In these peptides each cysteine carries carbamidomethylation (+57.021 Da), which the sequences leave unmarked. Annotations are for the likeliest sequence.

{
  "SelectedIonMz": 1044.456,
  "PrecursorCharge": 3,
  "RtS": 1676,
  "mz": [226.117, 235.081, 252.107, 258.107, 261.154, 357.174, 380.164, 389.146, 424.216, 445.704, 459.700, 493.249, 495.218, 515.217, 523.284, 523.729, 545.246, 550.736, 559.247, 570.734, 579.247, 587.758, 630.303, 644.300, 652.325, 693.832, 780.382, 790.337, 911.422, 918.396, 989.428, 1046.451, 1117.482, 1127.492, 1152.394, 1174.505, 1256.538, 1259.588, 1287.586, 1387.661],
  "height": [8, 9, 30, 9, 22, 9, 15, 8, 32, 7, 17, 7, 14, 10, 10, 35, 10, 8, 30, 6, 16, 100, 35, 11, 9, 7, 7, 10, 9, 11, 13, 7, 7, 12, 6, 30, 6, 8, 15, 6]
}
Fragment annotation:
mz,ion
235.081,b2-17
252.107,b2
258.107,internal QE
261.154,y2
357.174,internal QEV
380.164,b3
389.146,internal EMQ
424.216,y3
459.700,b7(2+)
493.249,b4
495.218,b8(2+)
515.217,b9-17(2+)
523.284,y4
523.729,b9(2+)
550.736,b10-17(2+)
559.247,b10(2+)
579.247,b11-17(2+)
587.758,b11(2+)
630.303,b5
644.300,b12(2+)
652.325,y5
693.832,b13(2+)
780.382,y6
790.337,b6
911.422,y7
918.396,b7
989.428,b8
1046.451,b9
1117.482,b10
1127.492,y9
1174.505,b11
1256.538,y10
1259.588,a12
1287.586,b12
Peptide candidates: {"NHQLHCQAGAGIVASSDEESEMQEVYNK": "99%"}
Elemental formula: C128H199N39O49S2
Monoisotopic mass: 3130.3720 Da
Share of listed intensity explained: 93%
Bond coverage: 20 of 27
Protein match: Anthranilate synthase component 1 (Fjoh_4890, A5FA83)
Species: Flavobacterium johnsoniae
Precursor neutral mass: 3130.346 Da
Order not shown by the fragments: N1-H2, A14-E18, S20-E21, N27-K28

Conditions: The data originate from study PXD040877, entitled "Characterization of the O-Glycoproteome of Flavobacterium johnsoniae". The specimen is from Flavobacterium johnsoniae UW101. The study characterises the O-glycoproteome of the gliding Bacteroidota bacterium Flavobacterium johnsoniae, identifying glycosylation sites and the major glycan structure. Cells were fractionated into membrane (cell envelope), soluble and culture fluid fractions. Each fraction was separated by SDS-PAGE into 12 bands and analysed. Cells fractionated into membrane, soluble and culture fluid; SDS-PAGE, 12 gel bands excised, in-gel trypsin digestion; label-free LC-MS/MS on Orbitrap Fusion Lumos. Sample conditions: strain: UW101; material: soluble fraction; extract: SDS-PAGE gel bands, trypsin digest. The proteins had been digested by trypsin. Data were collected on Orbitrap Fusion Lumos.